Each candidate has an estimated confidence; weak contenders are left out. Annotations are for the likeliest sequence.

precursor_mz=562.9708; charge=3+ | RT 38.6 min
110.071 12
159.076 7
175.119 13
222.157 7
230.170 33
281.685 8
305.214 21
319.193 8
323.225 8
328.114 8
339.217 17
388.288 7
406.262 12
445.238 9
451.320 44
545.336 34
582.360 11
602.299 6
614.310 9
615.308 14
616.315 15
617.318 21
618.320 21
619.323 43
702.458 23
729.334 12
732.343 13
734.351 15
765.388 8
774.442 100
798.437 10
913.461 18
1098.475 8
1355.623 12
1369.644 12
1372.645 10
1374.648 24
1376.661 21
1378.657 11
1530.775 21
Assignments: 451.320 -> y_1 +K[TMTpro] | 582.360 -> y_2 +M | 798.437 -> y_4 +SE | 913.461 -> y_5 +D | 406.262 -> b_1 +[TMTpro]-T | 281.685 -> b_2^2 +R | 774.442 -> b_4 +PN[Deamidated] | 445.238 -> b_5^2 +D | 545.336 -> b_2-NH3 | 328.114 -> internal-PN[Deamidated]D | 305.214 -> whole tag
Shortlist:
* [TMTpro]-TRPN[Deamidated]DSEMK[TMTpro], probability 0.99
Formula: C58[13C]14H121N15[15N]4O24S | Calculated monoisotopic mass: 1685.8904 Da | Share of listed intensity explained: 39% | Bond coverage: 6 of 8 | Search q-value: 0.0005 | From protein: Myb-binding protein 1A (Mybbp1a, Q7TPV4) | Location: 61-69 | Observed mass: 1685.891 Da

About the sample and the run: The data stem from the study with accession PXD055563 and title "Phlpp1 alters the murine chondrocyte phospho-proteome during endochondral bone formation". Species sampled: Mus musculus. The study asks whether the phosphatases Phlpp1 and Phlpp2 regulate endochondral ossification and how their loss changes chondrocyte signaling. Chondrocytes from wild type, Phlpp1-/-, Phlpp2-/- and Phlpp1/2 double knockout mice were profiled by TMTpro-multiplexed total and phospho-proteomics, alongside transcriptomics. The sample: material: chondrocytes; extract: total protein (unenriched); fraction: 08. The protein sample was treated with trypsin for digestion. Note that the instrument was Orbitrap Fusion Lumos.